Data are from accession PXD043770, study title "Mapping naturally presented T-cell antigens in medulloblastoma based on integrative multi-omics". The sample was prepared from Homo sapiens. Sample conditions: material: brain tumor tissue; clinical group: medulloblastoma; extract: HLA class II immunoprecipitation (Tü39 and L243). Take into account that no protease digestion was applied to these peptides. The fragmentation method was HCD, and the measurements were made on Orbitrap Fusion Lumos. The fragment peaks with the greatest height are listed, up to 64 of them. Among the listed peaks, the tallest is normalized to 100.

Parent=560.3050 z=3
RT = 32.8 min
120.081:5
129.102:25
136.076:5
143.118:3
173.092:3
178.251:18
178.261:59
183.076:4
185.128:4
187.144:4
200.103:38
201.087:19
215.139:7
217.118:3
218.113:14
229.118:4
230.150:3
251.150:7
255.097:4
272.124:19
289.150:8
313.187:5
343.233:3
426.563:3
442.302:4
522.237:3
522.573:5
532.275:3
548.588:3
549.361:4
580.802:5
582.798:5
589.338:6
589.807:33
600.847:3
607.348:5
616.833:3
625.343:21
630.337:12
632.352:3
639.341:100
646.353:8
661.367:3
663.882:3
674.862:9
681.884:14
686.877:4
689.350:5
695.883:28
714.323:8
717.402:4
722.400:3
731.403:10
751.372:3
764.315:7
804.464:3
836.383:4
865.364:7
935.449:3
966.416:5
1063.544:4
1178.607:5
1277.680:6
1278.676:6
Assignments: 218.113 [y2+ +QA]; 289.150 [y3+ +A]; 215.139 [b2+ +IT]; 343.233 [b3+ +K]; 442.302 [b4+ +V]; 589.338 [b5+ +M(ox)]; 804.464 [b7+ +SK]; 1178.607 [b11+]; 589.807 [b11++]; 1277.680 [b12+ +V]; 639.341 [b12++]; 695.883 [b13++ +I]; 731.403 [b14++ +A]; 200.103 [y2-H2O+]; 201.087 [y2-NH3+]; 272.124 [y3-NH3+]; 580.802 [b11-H2O++]; 686.877 [b13-H2O++]; 722.400 [b14-H2O++]; 187.144 [a2+]; 185.128 [internal IA]; 229.118 [internal EV]; 230.150 [internal TK]; 313.187 [internal IAQ]; 1278.676 [b12+ 13C]
Top candidate: ITKVM(ox)SKSSAEVIAQA (firm)
Modified residues: oxidation on M5 | Chemical formula: C71H127N19O25S | Monoisotopic mass: 1677.8971 Da | Precursor error: -2.4 ppm | Share of listed intensity explained: 54% | Source protein: Dihydropyrimidinase-related protein 2 (DPYSL2, Q16555) | Species: Homo sapiens